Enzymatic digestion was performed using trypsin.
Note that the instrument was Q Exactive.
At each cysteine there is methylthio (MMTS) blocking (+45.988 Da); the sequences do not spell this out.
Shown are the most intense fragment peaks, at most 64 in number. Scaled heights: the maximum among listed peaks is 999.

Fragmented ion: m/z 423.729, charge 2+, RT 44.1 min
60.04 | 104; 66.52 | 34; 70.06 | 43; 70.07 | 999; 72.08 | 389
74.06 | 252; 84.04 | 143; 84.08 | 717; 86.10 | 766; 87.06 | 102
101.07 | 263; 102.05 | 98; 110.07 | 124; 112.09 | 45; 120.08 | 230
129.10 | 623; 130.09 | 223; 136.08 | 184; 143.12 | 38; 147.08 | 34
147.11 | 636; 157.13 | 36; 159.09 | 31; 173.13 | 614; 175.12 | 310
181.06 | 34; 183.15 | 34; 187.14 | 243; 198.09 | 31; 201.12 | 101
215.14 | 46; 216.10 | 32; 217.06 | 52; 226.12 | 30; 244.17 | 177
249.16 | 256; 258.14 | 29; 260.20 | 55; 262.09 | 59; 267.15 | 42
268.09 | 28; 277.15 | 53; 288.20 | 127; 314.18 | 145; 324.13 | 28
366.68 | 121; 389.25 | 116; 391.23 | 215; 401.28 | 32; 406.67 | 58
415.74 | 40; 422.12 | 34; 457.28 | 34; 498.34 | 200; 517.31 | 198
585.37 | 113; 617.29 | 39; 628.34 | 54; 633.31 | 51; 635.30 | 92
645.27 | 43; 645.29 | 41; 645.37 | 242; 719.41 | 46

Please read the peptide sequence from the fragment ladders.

A neutral mass of 845.443 Da follows from the precursor at m/z 423.729 with charge 2+.

y ladder, starting at 19.018 for water plus a proton, read from the C-terminus:
y1 175.12: +156.10 = R
y2 288.20: +113.08 = L/I
y3 401.28: +113.08 = L/I
y4 498.34: +97.06 = P
y5 585.37: +87.03 = S
Mass difference, last y ion to MH+: 261.08 = possibly M(+15.99) + N

These steps get as far as (261.08 Da)SPLLR, leaving the gaps open. L = Leu or Ile.

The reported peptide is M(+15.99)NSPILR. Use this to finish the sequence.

Gap 261.08 -> M(+15.99)N (261.078)
The peptide's calculated mass is 845.443 Da.

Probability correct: 98%
Marked peaks: 60.04 -> S immonium | 70.07 -> P immonium | 86.10 -> L/I immonium | 87.06 -> N immonium | 112.09 -> R-NH3 immonium | 175.12 -> y1 | 198.09 -> b2-CH4SO | 262.09 -> b2 | 288.20 -> y2 | 401.28 -> y3 | 498.34 -> y4 | 585.37 -> y5